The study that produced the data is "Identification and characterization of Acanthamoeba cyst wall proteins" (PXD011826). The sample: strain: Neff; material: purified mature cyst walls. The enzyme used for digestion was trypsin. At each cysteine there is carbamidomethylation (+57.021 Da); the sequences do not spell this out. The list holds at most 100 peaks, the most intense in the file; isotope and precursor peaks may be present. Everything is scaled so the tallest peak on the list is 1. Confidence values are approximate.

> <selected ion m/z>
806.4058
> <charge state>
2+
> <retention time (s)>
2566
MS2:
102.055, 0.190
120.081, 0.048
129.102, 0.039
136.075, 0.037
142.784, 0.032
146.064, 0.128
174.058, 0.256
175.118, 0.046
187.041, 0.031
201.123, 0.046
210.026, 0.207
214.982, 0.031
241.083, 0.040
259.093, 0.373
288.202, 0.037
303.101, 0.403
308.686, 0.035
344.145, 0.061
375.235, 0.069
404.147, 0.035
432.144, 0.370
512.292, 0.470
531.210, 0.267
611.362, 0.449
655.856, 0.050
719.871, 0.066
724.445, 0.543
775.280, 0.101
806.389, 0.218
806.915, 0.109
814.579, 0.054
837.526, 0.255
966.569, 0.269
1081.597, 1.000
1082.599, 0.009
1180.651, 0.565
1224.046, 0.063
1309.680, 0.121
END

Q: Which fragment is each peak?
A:
- y1, 175.118
- y2, 288.202
- y3, 375.235
- y4, 512.292
- y5, 611.362
- y6, 724.445
- y7, 837.526
- y8, 966.569
- y9, 1081.597
- y10, 1180.651
- y12²⁺, 719.871
- b1, 174.058
- b2, 303.101
- b3, 432.144
- b4, 531.210
- b6, 775.280
- a1, 146.064
- a3, 404.147
- internal-SL, 201.123
- internal-EE-H2O, 241.083
- internal-EE, 259.093
- internal-EVD, 344.145
- Imm-E, 102.055
- y9 M+1, 1082.599

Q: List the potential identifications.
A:
- (+42.01)-MEEVDEIIVHSLR (0.99)

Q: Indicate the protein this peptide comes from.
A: Coiledcoil domain containing protein (ACA1_111090, L8H7P0), residues 1 to 13.

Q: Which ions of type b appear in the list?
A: b1, b2, b3, b4 and b6.

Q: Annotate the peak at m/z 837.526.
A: m/z 837.526 is labelled y7, which refers to the last 7 residues (IIVHSLR), charge 1+.

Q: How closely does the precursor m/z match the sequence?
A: theoretical_mz=806.4060; error=-0.2 ppm.